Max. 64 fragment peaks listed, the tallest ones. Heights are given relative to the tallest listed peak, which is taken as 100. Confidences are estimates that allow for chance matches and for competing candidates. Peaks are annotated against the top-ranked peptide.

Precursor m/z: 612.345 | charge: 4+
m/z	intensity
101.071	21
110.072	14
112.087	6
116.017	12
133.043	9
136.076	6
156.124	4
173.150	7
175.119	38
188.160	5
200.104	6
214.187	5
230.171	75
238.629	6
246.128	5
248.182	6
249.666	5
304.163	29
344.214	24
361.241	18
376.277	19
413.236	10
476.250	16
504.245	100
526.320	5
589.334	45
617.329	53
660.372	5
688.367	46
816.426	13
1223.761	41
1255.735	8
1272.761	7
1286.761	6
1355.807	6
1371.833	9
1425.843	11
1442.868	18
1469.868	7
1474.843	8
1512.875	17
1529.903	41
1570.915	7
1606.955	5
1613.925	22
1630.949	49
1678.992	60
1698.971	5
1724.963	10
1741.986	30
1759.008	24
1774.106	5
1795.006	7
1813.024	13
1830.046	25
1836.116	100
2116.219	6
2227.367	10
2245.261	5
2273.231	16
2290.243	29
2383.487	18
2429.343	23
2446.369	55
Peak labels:
- b(2), 504.25
- cleaved tag, 230.17
- precursor, 2446.37
- b(3), 617.33
- b(11), 1630.95
- b(4), 688.37
- a(3), 589.33
- y(11), 1529.90
- y(1), 175.12
- y(13)-NH3, 1741.99
- y(2), 304.16
- y(14), 1830.05
- b(1), 344.21
- y(13), 1759.01
- b(11)-NH3, 1613.93
- imm. Q, 101.07
- y(10), 1442.87
- y(11)-NH3, 1512.88
- a(2), 476.25
- y(14)-NH3, 1813.02
- b(5), 816.43
- y(10)-NH3, 1425.84
- imm. C(cam), 133.04
- y(9), 1371.83
- y(8)-NH3, 1255.74
- y(8), 1272.76
- internal-AQ, 200.10
- imm. R-NH3, 112.09
- a(4), 660.37
Peptide: (tmt)-NC(cam)IAQTSAVVK(tmt)NLREER
Posterior probability: 0.99
Mods: a TMT 6/10/11-plex tag on the N-terminus, carbamidomethylation on C2 and a TMT 6/10/11-plex tag on K11
Bond coverage: 12 of 16
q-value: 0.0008
Source protein: Protein MIX23 (MIX23, Q4VC31)
Taxon: Homo sapiens
Measured neutral mass: 2445.351 Da
Residues the ladder does not order: V10-K11, N12-E15

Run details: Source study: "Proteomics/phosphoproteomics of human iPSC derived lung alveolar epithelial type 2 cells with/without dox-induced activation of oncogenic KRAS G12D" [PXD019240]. Sample organism: Homo sapiens. The sample: strain: iPSC line with NKX2-1 GFP and SFTPC tdTomato reporters; material: iPSC-derived alveolar epithelial type 2 cells; genotype: doxycycline-inducible KRAS G12D in AAVS1; extract: whole proteome; tmt mix: doxycycline vs vehicle. The peptides come from proteins digested with trypsin. Instrument for these spectra: Q Exactive HF-X. Peaks come from MaxQuant's processed lists, in which most multiply charged fragments are given as 1+.